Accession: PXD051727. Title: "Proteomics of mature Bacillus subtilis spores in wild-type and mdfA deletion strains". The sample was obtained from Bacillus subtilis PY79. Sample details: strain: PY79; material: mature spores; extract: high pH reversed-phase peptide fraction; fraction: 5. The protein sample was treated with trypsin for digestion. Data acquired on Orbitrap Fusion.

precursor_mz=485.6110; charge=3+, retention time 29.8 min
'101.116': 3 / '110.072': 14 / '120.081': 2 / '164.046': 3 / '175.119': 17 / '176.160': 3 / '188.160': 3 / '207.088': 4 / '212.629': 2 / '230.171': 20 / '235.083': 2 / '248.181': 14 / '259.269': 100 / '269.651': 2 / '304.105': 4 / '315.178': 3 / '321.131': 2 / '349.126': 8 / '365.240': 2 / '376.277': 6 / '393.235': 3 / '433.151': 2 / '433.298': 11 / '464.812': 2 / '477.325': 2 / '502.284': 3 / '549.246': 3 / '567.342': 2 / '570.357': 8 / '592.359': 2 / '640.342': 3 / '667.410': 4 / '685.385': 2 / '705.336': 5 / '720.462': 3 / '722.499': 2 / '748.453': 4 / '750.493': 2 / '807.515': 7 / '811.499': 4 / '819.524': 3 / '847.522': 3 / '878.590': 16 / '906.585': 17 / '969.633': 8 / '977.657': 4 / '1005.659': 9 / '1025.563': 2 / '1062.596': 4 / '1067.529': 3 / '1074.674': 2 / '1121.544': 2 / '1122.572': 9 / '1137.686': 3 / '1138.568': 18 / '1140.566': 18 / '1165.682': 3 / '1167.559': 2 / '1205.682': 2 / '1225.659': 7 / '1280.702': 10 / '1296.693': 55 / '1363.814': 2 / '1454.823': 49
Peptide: [TMT6plex]-YK[TMT6plex]GVVC[Carbamidomethyl]DR (secure, 99%)
Modifications: a TMT 6/10/11-plex tag on the N-terminus, a TMT 6/10/11-plex tag on K2 and carbamidomethylation on C6
Molecular formula: C58[13C]8H109N15[15N]2O17S
Calculated monoisotopic mass: 1453.8117 Da
Precursor error: -0.4 ppm
Matched intensity: 33%
Protein: DNA-directed RNA polymerase subunit beta' (rpoC, P37871)
Residues: 70-77
Taxon: Bacillus subtilis
Precursor neutral mass: 1453.811 Da
Residues whose order the peaks leave open: none
Explained peaks:
'101.116': 3 [unknown] / '110.072': 14 [unknown] / '120.081': 2 [unknown] / '164.046': 3 [unknown] / '175.119': 17 [y1] / '176.160': 3 [unknown] / '188.160': 3 [unknown] / '207.088': 4 [unknown] / '212.629': 2 [unknown] / '230.171': 20 [tag ion] / '235.083': 2 [unknown] / '248.181': 14 [unknown] / '259.269': 100 [unknown] / '269.651': 2 [unknown] / '304.105': 4 [unknown] / '315.178': 3 [unknown] / '321.131': 2 [unknown] / '349.126': 8 [unknown] / '365.240': 2 [a1] / '376.277': 6 [unknown] / '393.235': 3 [b1] / '433.151': 2 [y3-NH3] / '433.298': 11 [unknown] / '464.812': 2 [unknown] / '477.325': 2 [unknown] / '502.284': 3 [unknown] / '549.246': 3 [y4] / '567.342': 2 [unknown] / '570.357': 8 [unknown] / '592.359': 2 [unknown] / '640.342': 3 [unknown] / '667.410': 4 [unknown] / '685.385': 2 [unknown] / '705.336': 5 [y6] / '720.462': 3 [unknown] / '722.499': 2 [a2] / '748.453': 4 [unknown] / '750.493': 2 [b2] / '807.515': 7 [b3] / '811.499': 4 [unknown] / '819.524': 3 [unknown] / '847.522': 3 [unknown] / '878.590': 16 [a4] / '906.585': 17 [b4] / '969.633': 8 [unknown] / '977.657': 4 [a5] / '1005.659': 9 [b5] / '1025.563': 2 [unknown] / '1062.596': 4 [y7] / '1067.529': 3 [unknown] / '1074.674': 2 [unknown] / '1121.544': 2 [unknown] / '1122.572': 9 [unknown] / '1137.686': 3 [a6] / '1138.568': 18 [unknown] / '1140.566': 18 [unknown] / '1165.682': 3 [b6] / '1167.559': 2 [unknown] / '1205.682': 2 [unknown] / '1225.659': 7 [unknown] / '1280.702': 10 [b7] / '1296.693': 55 [unknown] / '1363.814': 2 [unknown] / '1454.823': 49 [precursor]